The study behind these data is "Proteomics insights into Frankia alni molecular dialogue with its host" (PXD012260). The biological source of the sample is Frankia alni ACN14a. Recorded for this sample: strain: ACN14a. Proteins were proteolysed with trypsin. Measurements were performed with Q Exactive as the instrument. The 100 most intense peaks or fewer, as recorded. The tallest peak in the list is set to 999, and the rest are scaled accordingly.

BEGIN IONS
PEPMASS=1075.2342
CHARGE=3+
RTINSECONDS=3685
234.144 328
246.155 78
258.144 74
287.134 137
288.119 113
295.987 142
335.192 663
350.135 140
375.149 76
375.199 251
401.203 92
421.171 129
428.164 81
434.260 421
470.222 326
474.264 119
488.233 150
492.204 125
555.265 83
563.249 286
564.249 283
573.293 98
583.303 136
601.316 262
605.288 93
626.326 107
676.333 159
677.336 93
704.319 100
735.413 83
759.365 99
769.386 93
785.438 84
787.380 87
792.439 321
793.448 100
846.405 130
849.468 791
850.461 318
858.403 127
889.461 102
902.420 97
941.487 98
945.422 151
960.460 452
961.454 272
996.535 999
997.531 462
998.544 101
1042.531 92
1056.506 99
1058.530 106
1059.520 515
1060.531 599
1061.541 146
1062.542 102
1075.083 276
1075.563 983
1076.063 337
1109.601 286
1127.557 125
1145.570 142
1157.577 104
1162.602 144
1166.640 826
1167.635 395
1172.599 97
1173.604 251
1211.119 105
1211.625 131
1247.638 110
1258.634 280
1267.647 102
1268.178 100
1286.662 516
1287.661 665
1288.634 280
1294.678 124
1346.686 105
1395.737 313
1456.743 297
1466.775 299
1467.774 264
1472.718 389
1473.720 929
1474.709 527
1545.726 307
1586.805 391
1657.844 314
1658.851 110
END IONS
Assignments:
* 234.144 = y2
* 335.192 = y3
* 434.260 = y4
* 735.413 = y7
* 792.439 = y8
* 849.468 = y9
* 996.535 = y10
* 1109.601 = y11
* 1166.640 = y12
* 1294.678 = y13
* 1395.737 = y14
* 1466.775 = y15
* 375.149 = b4
* 488.233 = b5
* 601.316 = b6
* 787.380 = b7
* 902.420 = b8
* 1258.634 = b12
* 1545.726 = b15
* 470.222 = b5-H2O
* 583.303 = b6-H2O
* 769.386 = b7-H2O
* 1056.506 = b10-H2O
* 1127.557 = b11-H2O
* 258.144 = internal SGL
* 287.134 = internal TQG
* 288.119 = internal DAT
* 375.199 = internal GIFG
* 401.203 = internal LTAD
* 793.448 = y8 isotope
* 997.531 = y10 isotope
* 1167.635 = y12 isotope
* 1467.774 = y15 isotope
Matches:
1. TESGLIWDATALTADLVATQGIFGGSTIVTSK (confidence 99%)
PTMs: none
Elemental formula: C143H231N35O49
Calculated mass: 3222.6660 Da
Precursor mass error: +4.6 ppm
Matched intensity: 42%
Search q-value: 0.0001
Protein: Electron transfer flavoprotein alpha-subunit (Alpha-ETF) (Electron transfer flavoprotein large subunit) (ETFLS) (FRAAL5877, Q0RDG7)
Location: 109-140
Observed mass: 3222.681 Da